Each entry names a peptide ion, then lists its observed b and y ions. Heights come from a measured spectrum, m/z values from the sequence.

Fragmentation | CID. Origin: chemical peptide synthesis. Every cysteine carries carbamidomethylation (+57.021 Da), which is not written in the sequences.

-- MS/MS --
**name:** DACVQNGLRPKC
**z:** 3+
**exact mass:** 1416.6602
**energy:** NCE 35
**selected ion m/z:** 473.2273
- [154.075,0.01] <y2++>
- [179.048,0.07] <y1>
- [187.071,0.07] <b2>
- [307.143,0.01] <y2>
- [337.194,0.02] <y5++>
- [347.102,0.18] <b3>
- [365.705,0.03] <y6++>
- [404.196,0.01] <y3>
- [422.727,0.06] <y7++>
- [446.170,0.15] <b4>
- [486.756,0.39] <y8++>
- [507.743,0.01] <b9++>
- [536.290,0.55] <y9++>
- [556.269,0.02] <b10++>
- [560.297,0.03] <y4>
- [574.229,0.01] <b5>
- [616.305,1.00] <y10++>
- [620.317,0.03] <b11++>
- [651.824,0.01] <y11++>
- [673.381,0.01] <y5>
- [688.272,0.01] <b6>
- [730.403,0.01] <y6>
- [745.293,0.01] <b7>
- [844.446,0.01] <y7>
- [1014.479,0.01] <b9>

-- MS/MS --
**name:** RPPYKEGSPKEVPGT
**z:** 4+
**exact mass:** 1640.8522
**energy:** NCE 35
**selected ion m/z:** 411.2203
- [120.066,0.02] <y1>
- [176.111,0.05] <b3++>
- [177.087,0.01] <y2>
- [254.161,0.54] <b2>
- [257.810,0.03] <b6+++>
- [274.140,0.04] <y3>
- [305.828,0.01] <b8+++>
- [338.179,0.03] <b9+++>
- [351.214,0.17] <b3>
- [364.203,0.01] <y7++>
- [373.208,0.04] <y4>
- [380.877,0.19] <b10+++>
- [386.211,0.29] <b6++>
- [407.719,0.01] <y8++>
- [414.722,0.04] <b7++>
- [423.891,0.15] <b11+++>
- [431.222,0.01] <y12+++>
- [436.230,0.01] <y9++>
- [456.914,0.58] <b12+++>
- [458.238,0.28] <b8++>
- [463.573,0.03] <y13+++>
- [489.265,0.59] <b13+++>
- [502.251,0.06] <y5>
- [506.764,0.39] <b9++>
- [508.272,0.37] <b14+++>
- [514.277,1.00] <b4>
- [570.812,0.25] <b10++>
- [630.346,0.01] <y6>
- [635.333,0.08] <b11++>
- [642.372,0.15] <b5>
- [646.330,0.02] <y12++>
- [684.867,0.09] <b12++>
- [727.398,0.14] <y7>
- [733.394,0.01] <b13++>
- [743.383,0.01] <y14++>
- [771.415,0.01] <b6>
- [814.430,0.01] <y8>
- [828.436,0.01] <b7>
- [915.468,0.01] <b8>
- [1000.495,0.01] <y10>

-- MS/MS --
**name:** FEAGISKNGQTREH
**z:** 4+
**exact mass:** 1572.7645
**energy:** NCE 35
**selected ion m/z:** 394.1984
- [143.063,0.01] <y2++>
- [156.077,0.03] <y1>
- [181.428,0.01] <y4+++>
- [221.114,0.01] <y3++>
- [243.121,0.01] <y6+++>
- [271.638,0.01] <y4++>
- [277.118,0.09] <b2>
- [281.135,0.01] <y7+++>
- [285.119,0.01] <y2>
- [323.834,0.01] <y8+++>
- [348.155,0.01] <b3>
- [352.844,0.03] <y9+++>
- [364.178,0.01] <y6++>
- [367.198,0.01] <b7++>
- [390.539,0.01] <y10+++>
- [405.177,0.01] <b4>
- [409.546,0.07] <y11+++>
- [421.199,0.03] <y7++>
- [424.219,0.01] <b8++>
- [430.558,0.01] <b12+++>
- [433.225,1.00] <y12+++>
- [441.220,0.01] <y3>
- [473.572,0.02] <b13+++>
- [476.239,0.08] <y13+++>
- [485.247,0.03] <y8++>
- [516.759,0.01] <b10++>
- [518.261,0.01] <b5>
- [528.763,0.13] <y9++>
- [542.268,0.03] <y4>
- [567.283,0.01] <b11++>
- [585.305,0.04] <y10++>
- [605.293,0.01] <b6>
- [613.815,0.09] <y11++>
- [645.333,0.01] <b12++>
- [649.334,0.01] <y12++>
- [670.327,0.01] <y5>
- [727.348,0.01] <y6>
- [733.388,0.01] <b7>
- [841.391,0.01] <y7>
- [904.452,0.01] <b9>
- [1056.518,0.01] <y9>